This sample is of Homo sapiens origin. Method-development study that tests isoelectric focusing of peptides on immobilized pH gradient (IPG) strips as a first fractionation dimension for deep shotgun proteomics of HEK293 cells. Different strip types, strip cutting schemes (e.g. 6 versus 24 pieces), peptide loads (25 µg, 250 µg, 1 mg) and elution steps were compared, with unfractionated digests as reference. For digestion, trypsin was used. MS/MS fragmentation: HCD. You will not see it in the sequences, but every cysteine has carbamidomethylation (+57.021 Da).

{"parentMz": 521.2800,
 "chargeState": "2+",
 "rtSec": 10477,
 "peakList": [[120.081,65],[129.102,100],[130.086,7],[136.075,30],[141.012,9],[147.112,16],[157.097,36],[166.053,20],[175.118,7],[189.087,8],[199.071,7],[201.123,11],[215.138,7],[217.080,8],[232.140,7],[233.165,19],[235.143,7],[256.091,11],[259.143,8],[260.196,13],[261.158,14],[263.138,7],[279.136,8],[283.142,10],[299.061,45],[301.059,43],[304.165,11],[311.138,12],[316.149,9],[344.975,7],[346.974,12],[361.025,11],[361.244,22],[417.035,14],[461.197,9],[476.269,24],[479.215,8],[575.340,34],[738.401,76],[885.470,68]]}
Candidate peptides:
1. (carb)-IFYVDTLK (0.99)
Mods: carbamylation on the N-terminus | Formula: C50H76N10O14 | Share of listed intensity explained: 70% | Protein: WD repeat-containing protein 3 (WDR3, Q9UNX4) | Residues: 575-582 | Neutral mass: 1040.545 Da | Residues the ladder does not order: none
Peaks accounted for: 147.112 is y1, 260.196 is y2, 361.244 is y3, 476.269 is y4, 575.340 is y5, 738.401 is y6, 885.470 is y7, 157.097 is b1, 304.165 is b2, 130.086 is y1-17, 129.102 is a1, 189.087 is int(DT-28), 199.071 is int(DT-18), 215.138 is int(TL), 217.080 is int(DT), 235.143 is int(YV-28), 263.138 is int(YV), 283.142 is int(FY-28), 311.138 is int(FY), 316.149 is int(VDT), 479.215 is int(YVDT), 120.081 is imm(F), 136.075 is imm(Y)